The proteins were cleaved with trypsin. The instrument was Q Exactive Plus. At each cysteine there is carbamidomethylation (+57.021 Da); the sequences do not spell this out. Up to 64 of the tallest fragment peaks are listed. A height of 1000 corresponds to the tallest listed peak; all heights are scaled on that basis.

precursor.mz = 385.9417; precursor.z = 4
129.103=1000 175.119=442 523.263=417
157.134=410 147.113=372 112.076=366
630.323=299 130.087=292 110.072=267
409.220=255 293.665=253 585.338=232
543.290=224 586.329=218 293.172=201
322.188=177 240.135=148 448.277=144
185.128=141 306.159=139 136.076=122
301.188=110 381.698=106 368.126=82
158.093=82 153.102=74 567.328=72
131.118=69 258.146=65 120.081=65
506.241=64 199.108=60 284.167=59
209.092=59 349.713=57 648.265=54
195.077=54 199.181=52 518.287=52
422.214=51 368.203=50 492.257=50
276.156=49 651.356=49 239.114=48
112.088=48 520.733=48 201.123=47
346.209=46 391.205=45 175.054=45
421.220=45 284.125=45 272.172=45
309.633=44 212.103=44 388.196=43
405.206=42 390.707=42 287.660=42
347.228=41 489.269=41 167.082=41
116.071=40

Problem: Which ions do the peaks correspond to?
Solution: 175.12 -> y1, 322.19 -> y2, 409.22 -> y3, 523.26 -> y4, 651.36 -> y5, 390.71 -> y6^2, 158.09 -> y1-17, 506.24 -> y4-17, 381.70 -> y6-18^2, 112.09 -> R-17 immonium, 120.08 -> F immonium

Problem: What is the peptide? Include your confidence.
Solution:
1. LKQM(+15.99)EDEKNSFR (almost certain, 99%)

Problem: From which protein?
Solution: Myosin-9 (Myh9, Q8VDD5), residues 1331 to 1342.

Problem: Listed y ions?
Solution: y1, y2, y3, y4, y5 and y6.

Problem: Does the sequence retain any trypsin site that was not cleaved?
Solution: Count: 2. Location: after K2 and K8.